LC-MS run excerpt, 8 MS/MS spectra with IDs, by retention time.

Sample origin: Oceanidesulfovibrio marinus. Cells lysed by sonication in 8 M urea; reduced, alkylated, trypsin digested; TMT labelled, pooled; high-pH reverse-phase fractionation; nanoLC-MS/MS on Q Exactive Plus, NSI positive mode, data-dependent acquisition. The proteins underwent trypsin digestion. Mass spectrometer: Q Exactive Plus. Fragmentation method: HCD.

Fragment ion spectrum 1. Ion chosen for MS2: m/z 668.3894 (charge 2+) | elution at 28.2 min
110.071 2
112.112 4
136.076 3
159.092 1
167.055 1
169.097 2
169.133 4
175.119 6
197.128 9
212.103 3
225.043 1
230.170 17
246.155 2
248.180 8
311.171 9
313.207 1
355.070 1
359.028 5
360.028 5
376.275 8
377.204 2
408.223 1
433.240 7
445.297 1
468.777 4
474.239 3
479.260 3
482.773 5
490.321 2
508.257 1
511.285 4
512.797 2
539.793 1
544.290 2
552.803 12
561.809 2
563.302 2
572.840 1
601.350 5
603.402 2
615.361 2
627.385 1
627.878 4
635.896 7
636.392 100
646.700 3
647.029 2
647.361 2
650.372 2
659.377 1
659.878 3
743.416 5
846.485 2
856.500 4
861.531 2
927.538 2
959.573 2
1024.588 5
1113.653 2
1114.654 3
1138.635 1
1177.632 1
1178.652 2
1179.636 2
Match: (tmt)-M(ox)LNELNK(tmt)
Est. probability: 0.90
Competing matches: none close
PTMs: a TMT 6/10/11-plex tag on the N-terminus, oxidation on M1 and a TMT 6/10/11-plex tag on K7
Calculated mass: 1334.7634 Da
Precursor mass error: +0.7 ppm
What each peak is:
110.071 2 unknown
112.112 4 unknown
136.076 3 unknown
159.092 1 unknown
167.055 1 unknown
169.097 2 unknown
169.133 4 unknown
175.119 6 unknown
197.128 9 unknown
212.103 3 unknown
225.043 1 unknown
230.170 17 whole tag
246.155 2 unknown
248.180 8 unknown
311.171 9 unknown
313.207 1 unknown
355.070 1 unknown
359.028 5 unknown
360.028 5 unknown
376.275 8 y1
377.204 2 b1
408.223 1 unknown
433.240 7 unknown
445.297 1 unknown
468.777 4 unknown
474.239 3 unknown
479.260 3 unknown
482.773 5 unknown
490.321 2 y2
508.257 1 unknown
511.285 4 unknown
512.797 2 unknown
539.793 1 unknown
544.290 2 unknown
552.803 12 unknown
561.809 2 unknown
563.302 2 unknown
572.840 1 unknown
601.350 5 unknown
603.402 2 y3
615.361 2 unknown
627.385 1 unknown
627.878 4 unknown
635.896 7 unknown
636.392 100 parent-64^2
646.700 3 unknown
647.029 2 unknown
647.361 2 unknown
650.372 2 unknown
659.377 1 parent-18^2
659.878 3 parent-17^2
743.416 5 unknown
846.485 2 y5
856.500 4 unknown
861.531 2 unknown
927.538 2 unknown
959.573 2 y6
1024.588 5 unknown
1113.653 2 unknown
1114.654 3 unknown
1138.635 1 unknown
1177.632 1 unknown
1178.652 2 unknown
1179.636 2 unknown

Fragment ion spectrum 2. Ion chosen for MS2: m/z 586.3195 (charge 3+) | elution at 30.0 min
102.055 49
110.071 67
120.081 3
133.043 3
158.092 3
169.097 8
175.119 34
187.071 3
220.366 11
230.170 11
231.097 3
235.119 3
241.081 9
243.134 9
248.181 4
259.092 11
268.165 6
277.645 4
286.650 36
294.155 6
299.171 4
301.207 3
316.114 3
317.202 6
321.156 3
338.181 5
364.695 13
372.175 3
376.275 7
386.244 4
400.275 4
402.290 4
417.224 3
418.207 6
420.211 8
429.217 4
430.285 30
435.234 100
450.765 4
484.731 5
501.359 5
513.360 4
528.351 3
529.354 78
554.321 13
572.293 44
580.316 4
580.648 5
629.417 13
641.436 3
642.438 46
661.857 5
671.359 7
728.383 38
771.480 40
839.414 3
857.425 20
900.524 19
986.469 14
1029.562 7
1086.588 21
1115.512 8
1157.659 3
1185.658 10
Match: (tmt)-SLVLEEEGVHPYR
Est. probability: 0.99
Competing matches: none close
PTMs: a TMT 6/10/11-plex tag on the N-terminus
Calculated mass: 1755.9358 Da
Precursor mass error: +0.5 ppm
What each peak is:
102.055 49 imm. E
110.071 67 imm. H
120.081 3 unknown
133.043 3 unknown
158.092 3 y1-17
169.097 8 unknown
175.119 34 y1
187.071 3 int EG
220.366 11 unknown
230.170 11 whole tag
231.097 3 int EE-28
235.119 3 int HP
241.081 9 int EE-18
243.134 9 int LE
248.181 4 unknown
259.092 11 int EE
268.165 6 unknown
277.645 4 unknown
286.650 36 y4^2
294.155 6 int GVH
299.171 4 unknown
301.207 3 unknown
316.114 3 int EEG
317.202 6 b1
321.156 3 y2-17
338.181 5 y2
364.695 13 y6^2
372.175 3 int LEE
376.275 7 unknown
386.244 4 unknown
400.275 4 unknown
402.290 4 a2
417.224 3 y3-18
418.207 6 y3-17
420.211 8 y7-18^2
429.217 4 y7^2
430.285 30 b2
435.234 100 y3
450.765 4 unknown
484.731 5 y8-18^2
501.359 5 a3
513.360 4 unknown
528.351 3 unknown
529.354 78 b3
554.321 13 unknown
572.293 44 y4
580.316 4 parent-18^3
580.648 5 parent-17^3
629.417 13 unknown
641.436 3 unknown
642.438 46 b4
661.857 5 b10^2
671.359 7 y5
728.383 38 y6
771.480 40 b5
839.414 3 y7-18
857.425 20 y7
900.524 19 b6
986.469 14 y8
1029.562 7 b7
1086.588 21 b8
1115.512 8 y9
1157.659 3 a9
1185.658 10 b9

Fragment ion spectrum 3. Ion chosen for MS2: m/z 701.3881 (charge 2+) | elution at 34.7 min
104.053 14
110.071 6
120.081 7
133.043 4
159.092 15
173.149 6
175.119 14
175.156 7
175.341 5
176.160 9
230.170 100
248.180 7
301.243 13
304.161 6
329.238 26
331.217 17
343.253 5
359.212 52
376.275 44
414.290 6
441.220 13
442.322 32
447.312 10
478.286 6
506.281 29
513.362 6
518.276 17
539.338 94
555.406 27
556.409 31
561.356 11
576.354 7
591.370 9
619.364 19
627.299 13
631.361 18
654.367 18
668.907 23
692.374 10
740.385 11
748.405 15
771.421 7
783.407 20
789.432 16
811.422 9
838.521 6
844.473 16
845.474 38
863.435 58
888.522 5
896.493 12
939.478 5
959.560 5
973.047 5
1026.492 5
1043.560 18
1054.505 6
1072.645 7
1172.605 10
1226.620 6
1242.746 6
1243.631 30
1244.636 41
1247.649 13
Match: (tmt)-EFIEDYK(tmt)
Est. probability: 0.99
Competing matches: none close
PTMs: a TMT 6/10/11-plex tag on the N-terminus and a TMT 6/10/11-plex tag on K7
Calculated mass: 1400.7593 Da
Precursor mass error: +1.7 ppm
What each peak is:
104.053 14 unknown
110.071 6 unknown
120.081 7 imm. F
133.043 4 unknown
159.092 15 unknown
173.149 6 unknown
175.119 14 unknown
175.156 7 unknown
175.341 5 unknown
176.160 9 unknown
230.170 100 whole tag
248.180 7 unknown
301.243 13 unknown
304.161 6 unknown
329.238 26 unknown
331.217 17 a1
343.253 5 unknown
359.212 52 b1
376.275 44 y1
414.290 6 unknown
441.220 13 unknown
442.322 32 unknown
447.312 10 unknown
478.286 6 a2
506.281 29 b2
513.362 6 unknown
518.276 17 unknown
539.338 94 y2
555.406 27 unknown
556.409 31 unknown
561.356 11 unknown
576.354 7 unknown
591.370 9 a3
619.364 19 b3
627.299 13 unknown
631.361 18 unknown
654.367 18 y3
668.907 23 unknown
692.374 10 parent-18^2
740.385 11 unknown
748.405 15 b4
771.421 7 unknown
783.407 20 y4
789.432 16 unknown
811.422 9 unknown
838.521 6 unknown
844.473 16 unknown
845.474 38 unknown
863.435 58 b5
888.522 5 unknown
896.493 12 y5
939.478 5 unknown
959.560 5 unknown
973.047 5 unknown
1026.492 5 b6
1043.560 18 y6
1054.505 6 unknown
1072.645 7 unknown
1172.605 10 unknown
1226.620 6 unknown
1242.746 6 unknown
1243.631 30 unknown
1244.636 41 unknown
1247.649 13 unknown
Likely also present: (tmt)-SNSLASMEDQALWHER [z=3] - y1 175.12, y2 304.16, y3 441.22, b3 518.28, y4 627.30, b4 631.36, y5 740.39, b6 789.43, y6 811.42, y7 939.48, y8 1054.51

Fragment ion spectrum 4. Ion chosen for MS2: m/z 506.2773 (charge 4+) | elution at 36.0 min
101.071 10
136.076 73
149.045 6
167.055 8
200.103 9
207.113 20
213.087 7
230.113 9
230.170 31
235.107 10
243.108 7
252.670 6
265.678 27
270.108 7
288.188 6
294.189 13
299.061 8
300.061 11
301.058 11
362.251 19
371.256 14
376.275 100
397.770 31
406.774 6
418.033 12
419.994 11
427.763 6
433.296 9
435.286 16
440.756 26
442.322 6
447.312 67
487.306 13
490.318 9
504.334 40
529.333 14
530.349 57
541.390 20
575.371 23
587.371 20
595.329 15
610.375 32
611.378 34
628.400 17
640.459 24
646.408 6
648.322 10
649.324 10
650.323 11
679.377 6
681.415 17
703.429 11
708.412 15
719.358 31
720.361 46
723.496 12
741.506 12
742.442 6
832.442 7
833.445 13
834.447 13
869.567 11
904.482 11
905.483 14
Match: (tmt)-TYTLLGPDESEPNK(tmt)
Est. probability: 0.90
Competing matches: none close
PTMs: a TMT 6/10/11-plex tag on the N-terminus and a TMT 6/10/11-plex tag on K14
Calculated mass: 2021.0723 Da
Precursor mass error: +3.9 ppm
What each peak is:
101.071 10 unknown
136.076 73 imm. Y
149.045 6 unknown
167.055 8 unknown
200.103 9 unknown
207.113 20 unknown
213.087 7 unknown
230.113 9 unknown
230.170 31 whole tag
235.107 10 unknown
243.108 7 unknown
252.670 6 unknown
265.678 27 unknown
270.108 7 int GPD
288.188 6 unknown
294.189 13 y3^2
299.061 8 unknown
300.061 11 unknown
301.058 11 unknown
362.251 19 unknown
371.256 14 unknown
376.275 100 y1
397.770 31 unknown
406.774 6 unknown
418.033 12 unknown
419.994 11 unknown
427.763 6 unknown
433.296 9 unknown
435.286 16 unknown
440.756 26 unknown
442.322 6 unknown
447.312 67 unknown
487.306 13 unknown
490.318 9 y2
504.334 40 unknown
529.333 14 unknown
530.349 57 unknown
541.390 20 unknown
575.371 23 unknown
587.371 20 y3
595.329 15 b3
610.375 32 unknown
611.378 34 unknown
628.400 17 unknown
640.459 24 unknown
646.408 6 unknown
648.322 10 unknown
649.324 10 y10-17^2
650.323 11 unknown
679.377 6 unknown
681.415 17 unknown
703.429 11 unknown
708.412 15 b4
719.358 31 unknown
720.361 46 unknown
723.496 12 unknown
741.506 12 unknown
742.442 6 unknown
832.442 7 unknown
833.445 13 unknown
834.447 13 unknown
869.567 11 unknown
904.482 11 unknown
905.483 14 unknown
Likely also present: (tmt)-AMDTALAYAK(tmt) [z=3] - y2 447.31, y3 610.38, b4 648.32, y4 681.42, b5 719.36, b6 832.44

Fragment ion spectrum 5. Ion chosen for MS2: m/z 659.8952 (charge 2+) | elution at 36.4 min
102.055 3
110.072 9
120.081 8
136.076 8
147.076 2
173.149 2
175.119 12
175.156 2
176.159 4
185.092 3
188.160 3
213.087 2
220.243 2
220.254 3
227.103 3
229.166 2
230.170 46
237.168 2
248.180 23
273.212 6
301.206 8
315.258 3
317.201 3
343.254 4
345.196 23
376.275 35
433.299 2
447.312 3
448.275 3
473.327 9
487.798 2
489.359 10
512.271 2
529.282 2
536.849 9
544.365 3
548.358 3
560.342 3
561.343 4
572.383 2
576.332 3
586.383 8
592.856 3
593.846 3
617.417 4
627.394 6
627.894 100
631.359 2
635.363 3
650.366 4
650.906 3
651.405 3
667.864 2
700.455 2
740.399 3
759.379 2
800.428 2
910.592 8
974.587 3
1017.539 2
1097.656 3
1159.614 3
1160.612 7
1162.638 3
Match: (tmt)-DPLM(ox)GAIK(tmt)
Est. probability: 0.98
Competing matches: none close
PTMs: a TMT 6/10/11-plex tag on the N-terminus, oxidation on M4 and a TMT 6/10/11-plex tag on K8
Calculated mass: 1317.7732 Da
Precursor mass error: +2.0 ppm
What each peak is:
102.055 3 unknown
110.072 9 unknown
120.081 8 unknown
136.076 8 unknown
147.076 2 unknown
173.149 2 unknown
175.119 12 unknown
175.156 2 unknown
176.159 4 unknown
185.092 3 unknown
188.160 3 unknown
213.087 2 unknown
220.243 2 unknown
220.254 3 unknown
227.103 3 unknown
229.166 2 unknown
230.170 46 whole tag
237.168 2 unknown
248.180 23 unknown
273.212 6 unknown
301.206 8 unknown
315.258 3 unknown
317.201 3 a1
343.254 4 unknown
345.196 23 b1
376.275 35 y1
433.299 2 unknown
447.312 3 unknown
448.275 3 unknown
473.327 9 unknown
487.798 2 y7^2
489.359 10 y2
512.271 2 unknown
529.282 2 unknown
536.849 9 unknown
544.365 3 unknown
548.358 3 unknown
560.342 3 unknown
561.343 4 unknown
572.383 2 unknown
576.332 3 unknown
586.383 8 unknown
592.856 3 unknown
593.846 3 unknown
617.417 4 y4
627.394 6 unknown
627.894 100 parent-64^2
631.359 2 unknown
635.363 3 unknown
650.366 4 unknown
650.906 3 unknown
651.405 3 unknown
667.864 2 unknown
700.455 2 y5-64
740.399 3 unknown
759.379 2 unknown
800.428 2 unknown
910.592 8 y7-64
974.587 3 y7
1017.539 2 unknown
1097.656 3 unknown
1159.614 3 unknown
1160.612 7 unknown
1162.638 3 unknown

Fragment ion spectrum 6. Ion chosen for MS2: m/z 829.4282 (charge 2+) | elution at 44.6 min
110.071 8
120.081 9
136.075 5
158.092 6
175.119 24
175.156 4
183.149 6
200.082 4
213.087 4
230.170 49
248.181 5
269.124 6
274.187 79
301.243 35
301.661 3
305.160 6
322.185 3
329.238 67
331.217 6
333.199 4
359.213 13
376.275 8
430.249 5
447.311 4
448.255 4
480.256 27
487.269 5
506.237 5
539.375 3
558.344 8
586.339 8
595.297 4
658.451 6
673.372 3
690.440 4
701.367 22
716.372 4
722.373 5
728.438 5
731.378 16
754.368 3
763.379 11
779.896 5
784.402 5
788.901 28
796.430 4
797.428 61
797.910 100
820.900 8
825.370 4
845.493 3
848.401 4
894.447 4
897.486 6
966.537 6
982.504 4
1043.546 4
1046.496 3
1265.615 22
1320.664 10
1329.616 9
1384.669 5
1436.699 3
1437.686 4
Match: (tmt)-VPLFM(ox)GSEYDVR
Est. probability: 0.90
Competing matches: none close
PTMs: a TMT 6/10/11-plex tag on the N-terminus and oxidation on M5
Calculated mass: 1656.8384 Da
Precursor mass error: +2.1 ppm
What each peak is:
110.071 8 unknown
120.081 9 imm. F
136.075 5 imm. Y
158.092 6 y1-17
175.119 24 y1
175.156 4 unknown
183.149 6 unknown
200.082 4 unknown
213.087 4 unknown
230.170 49 whole tag
248.181 5 unknown
269.124 6 unknown
274.187 79 y2
301.243 35 a1
301.661 3 unknown
305.160 6 unknown
322.185 3 unknown
329.238 67 b1
331.217 6 unknown
333.199 4 unknown
359.213 13 unknown
376.275 8 unknown
430.249 5 unknown
447.311 4 unknown
448.255 4 unknown
480.256 27 unknown
487.269 5 unknown
506.237 5 unknown
539.375 3 b3
558.344 8 unknown
586.339 8 unknown
595.297 4 unknown
658.451 6 unknown
673.372 3 unknown
690.440 4 unknown
701.367 22 unknown
716.372 4 unknown
722.373 5 unknown
728.438 5 unknown
731.378 16 unknown
754.368 3 unknown
763.379 11 unknown
779.896 5 unknown
784.402 5 unknown
788.901 28 unknown
796.430 4 unknown
797.428 61 parent-64^2
797.910 100 unknown
820.900 8 unknown
825.370 4 y7
845.493 3 unknown
848.401 4 unknown
894.447 4 unknown
897.486 6 unknown
966.537 6 unknown
982.504 4 unknown
1043.546 4 unknown
1046.496 3 unknown
1265.615 22 y11-64
1320.664 10 b10-64
1329.616 9 y11
1384.669 5 b10
1436.699 3 unknown
1437.686 4 unknown

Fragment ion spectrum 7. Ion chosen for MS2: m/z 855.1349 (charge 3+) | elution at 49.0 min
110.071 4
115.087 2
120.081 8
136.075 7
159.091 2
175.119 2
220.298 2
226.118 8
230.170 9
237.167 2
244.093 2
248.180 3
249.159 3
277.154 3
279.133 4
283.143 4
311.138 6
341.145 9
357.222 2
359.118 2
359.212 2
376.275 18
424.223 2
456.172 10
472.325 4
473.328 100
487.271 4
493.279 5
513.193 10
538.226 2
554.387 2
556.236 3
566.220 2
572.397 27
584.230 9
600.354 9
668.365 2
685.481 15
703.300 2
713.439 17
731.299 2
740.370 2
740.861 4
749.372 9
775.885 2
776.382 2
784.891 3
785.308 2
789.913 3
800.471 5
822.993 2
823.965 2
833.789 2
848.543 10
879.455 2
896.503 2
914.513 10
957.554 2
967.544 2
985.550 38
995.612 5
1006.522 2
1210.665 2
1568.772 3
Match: (tmt)-EQILSNAPQDDGAFYIVPK(tmt)
Est. probability: 0.99
Competing matches: none close
PTMs: a TMT 6/10/11-plex tag on the N-terminus and a TMT 6/10/11-plex tag on K19
Calculated mass: 2562.3735 Da
Precursor mass error: +3.6 ppm
What each peak is:
110.071 4 unknown
115.087 2 unknown
120.081 8 imm. F
136.075 7 imm. Y
159.091 2 unknown
175.119 2 unknown
220.298 2 unknown
226.118 8 int PQ
230.170 9 whole tag
237.167 2 y2^2
244.093 2 int QD
248.180 3 unknown
249.159 3 int YI-28
277.154 3 int YI
279.133 4 unknown
283.143 4 int FY-28
311.138 6 int FY
341.145 9 int PQD
357.222 2 unknown
359.118 2 int QDD
359.212 2 b1
376.275 18 y1
424.223 2 int FYI
456.172 10 int PQDD
472.325 4 unknown
473.328 100 y2
487.271 4 b2
493.279 5 unknown
513.193 10 int PQDDG
538.226 2 unknown
554.387 2 y3-18
556.236 3 unknown
566.220 2 unknown
572.397 27 y3
584.230 9 int PQDDGA
600.354 9 b3
668.365 2 y10-18^2
685.481 15 y4
703.300 2 unknown
713.439 17 b4
731.299 2 unknown
740.370 2 unknown
740.861 4 unknown
749.372 9 unknown
775.885 2 unknown
776.382 2 unknown
784.891 3 unknown
785.308 2 unknown
789.913 3 unknown
800.471 5 b5
822.993 2 unknown
823.965 2 unknown
833.789 2 unknown
848.543 10 y5
879.455 2 unknown
896.503 2 b6-18
914.513 10 b6
957.554 2 a7
967.544 2 b7-18
985.550 38 b7
995.612 5 y6
1006.522 2 unknown
1210.665 2 b9
1568.772 3 b13

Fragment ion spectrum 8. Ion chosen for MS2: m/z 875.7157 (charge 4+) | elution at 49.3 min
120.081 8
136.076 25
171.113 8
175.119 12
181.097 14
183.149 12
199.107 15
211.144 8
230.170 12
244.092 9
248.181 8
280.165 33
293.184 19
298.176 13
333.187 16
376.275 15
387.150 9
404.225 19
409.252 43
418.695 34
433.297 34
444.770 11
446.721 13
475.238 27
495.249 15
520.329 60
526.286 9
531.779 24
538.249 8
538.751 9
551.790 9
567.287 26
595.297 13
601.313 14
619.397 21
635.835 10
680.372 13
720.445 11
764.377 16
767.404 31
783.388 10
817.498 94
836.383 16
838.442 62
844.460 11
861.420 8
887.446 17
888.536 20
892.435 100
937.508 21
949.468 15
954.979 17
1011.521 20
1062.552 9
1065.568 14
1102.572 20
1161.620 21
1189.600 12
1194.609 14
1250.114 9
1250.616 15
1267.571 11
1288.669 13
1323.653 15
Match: (tmt)-ADC(cam)IM(ox)ILVPDQHQAAIYNEAIAPTVSGK(tmt)
Est. probability: 0.99
Competing matches: none close
PTMs: a TMT 6/10/11-plex tag on the N-terminus, carbamidomethylation on C3, oxidation on M5 and a TMT 6/10/11-plex tag on K28
Calculated mass: 3498.8257 Da
Precursor mass error: +2.3 ppm
What each peak is:
120.081 8 unknown
136.076 25 imm. Y
171.113 8 unknown
175.119 12 unknown
181.097 14 unknown
183.149 12 unknown
199.107 15 unknown
211.144 8 unknown
230.170 12 whole tag
244.092 9 unknown
248.181 8 unknown
280.165 33 int PTV-18
293.184 19 unknown
298.176 13 int PTV
333.187 16 unknown
376.275 15 y1
387.150 9 unknown
404.225 19 unknown
409.252 43 y6^2
418.695 34 unknown
433.297 34 y2
444.770 11 y7^2
446.721 13 unknown
475.238 27 unknown
495.249 15 unknown
520.329 60 y3
526.286 9 unknown
531.779 24 unknown
538.249 8 unknown
538.751 9 unknown
551.790 9 unknown
567.287 26 unknown
595.297 13 unknown
601.313 14 unknown
619.397 21 y4
635.835 10 unknown
680.372 13 unknown
720.445 11 y5
764.377 16 unknown
767.404 31 unknown
783.388 10 unknown
817.498 94 y6
836.383 16 b5
838.442 62 unknown
844.460 11 unknown
861.420 8 unknown
887.446 17 unknown
888.536 20 y7
892.435 100 unknown
937.508 21 unknown
949.468 15 b6
954.979 17 b15^2
1011.521 20 b16^2
1062.552 9 b7
1065.568 14 unknown
1102.572 20 unknown
1161.620 21 b8
1189.600 12 unknown
1194.609 14 unknown
1250.114 9 b20^2
1250.616 15 b20^2+i
1267.571 11 unknown
1288.669 13 unknown
1323.653 15 unknown